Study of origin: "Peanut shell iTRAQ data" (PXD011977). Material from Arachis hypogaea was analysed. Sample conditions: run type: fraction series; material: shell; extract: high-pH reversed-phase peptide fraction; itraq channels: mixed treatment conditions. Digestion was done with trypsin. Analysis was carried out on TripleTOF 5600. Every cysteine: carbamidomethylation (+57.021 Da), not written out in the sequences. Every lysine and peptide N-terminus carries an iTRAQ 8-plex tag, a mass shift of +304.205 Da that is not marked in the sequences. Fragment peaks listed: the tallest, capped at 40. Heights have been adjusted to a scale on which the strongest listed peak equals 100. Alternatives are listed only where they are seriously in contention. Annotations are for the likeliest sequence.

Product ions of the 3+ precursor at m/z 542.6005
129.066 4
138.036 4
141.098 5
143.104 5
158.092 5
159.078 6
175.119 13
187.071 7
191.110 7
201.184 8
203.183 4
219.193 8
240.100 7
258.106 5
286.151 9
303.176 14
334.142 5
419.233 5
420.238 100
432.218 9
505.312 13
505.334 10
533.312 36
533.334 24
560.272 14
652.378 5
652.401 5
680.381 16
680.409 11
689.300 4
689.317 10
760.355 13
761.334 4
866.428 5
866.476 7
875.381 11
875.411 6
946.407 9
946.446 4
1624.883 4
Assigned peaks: 158.092 [y1-NH3], 175.119 [y1], 187.071 [internal AD], 258.106 [internal EQ], 286.151 [y2-NH3], 303.176 [y2], 420.238 [b1], 432.218 [y3], 560.272 [y4], 689.317 [y5], 760.355 [y6], 875.381 [y7]
Putative peptide: DLFADAEQEQR [99%]
PTMs: only the fixed ones
Precursor mass error: -12.5 ppm
Intensity explained: 48%
Bonds covered: 8 of 10